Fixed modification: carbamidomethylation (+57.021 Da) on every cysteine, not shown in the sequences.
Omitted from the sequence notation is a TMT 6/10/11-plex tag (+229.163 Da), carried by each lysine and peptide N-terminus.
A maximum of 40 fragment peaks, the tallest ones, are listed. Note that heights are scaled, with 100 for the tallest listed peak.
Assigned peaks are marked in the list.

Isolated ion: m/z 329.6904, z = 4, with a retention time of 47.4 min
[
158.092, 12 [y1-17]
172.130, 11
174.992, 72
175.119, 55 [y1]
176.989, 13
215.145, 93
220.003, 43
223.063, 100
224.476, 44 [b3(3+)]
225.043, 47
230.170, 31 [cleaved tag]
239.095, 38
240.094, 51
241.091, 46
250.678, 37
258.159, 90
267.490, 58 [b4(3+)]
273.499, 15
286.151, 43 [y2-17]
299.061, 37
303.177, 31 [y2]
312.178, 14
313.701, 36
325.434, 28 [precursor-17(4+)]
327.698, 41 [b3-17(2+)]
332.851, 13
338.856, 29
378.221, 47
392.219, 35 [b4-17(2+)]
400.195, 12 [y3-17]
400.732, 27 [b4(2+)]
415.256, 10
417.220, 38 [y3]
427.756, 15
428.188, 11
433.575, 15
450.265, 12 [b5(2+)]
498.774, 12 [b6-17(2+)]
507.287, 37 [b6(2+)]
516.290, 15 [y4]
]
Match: RREEVNQR
Posterior probability: 0.98
Theoretical neutral mass: 1314.7319 Da
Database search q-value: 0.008
Protein's organism: Homo sapiens
Measured neutral mass: 1314.732 Da
Order taken from the database: R1-E3

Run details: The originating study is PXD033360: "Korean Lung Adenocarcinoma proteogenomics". The sample under study is from Homo sapiens. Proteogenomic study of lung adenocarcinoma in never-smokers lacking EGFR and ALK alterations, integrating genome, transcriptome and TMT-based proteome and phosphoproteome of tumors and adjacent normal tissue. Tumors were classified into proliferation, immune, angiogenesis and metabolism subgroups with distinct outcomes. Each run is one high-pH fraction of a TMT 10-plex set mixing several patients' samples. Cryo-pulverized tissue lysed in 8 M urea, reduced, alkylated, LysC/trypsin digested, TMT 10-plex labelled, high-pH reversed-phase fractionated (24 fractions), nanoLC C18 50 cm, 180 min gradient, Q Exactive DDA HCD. Recorded for this sample: material: lung tissue; clinical group: never-smoker lung adenocarcinoma without EGFR or ALK alteration; extract: tryptic peptides, high-pH reversed-phase fraction, global proteome; fraction: 9. Proteolytic enzyme: trypsin. Spectra were acquired by HCD fragmentation; the instrument was Q Exactive.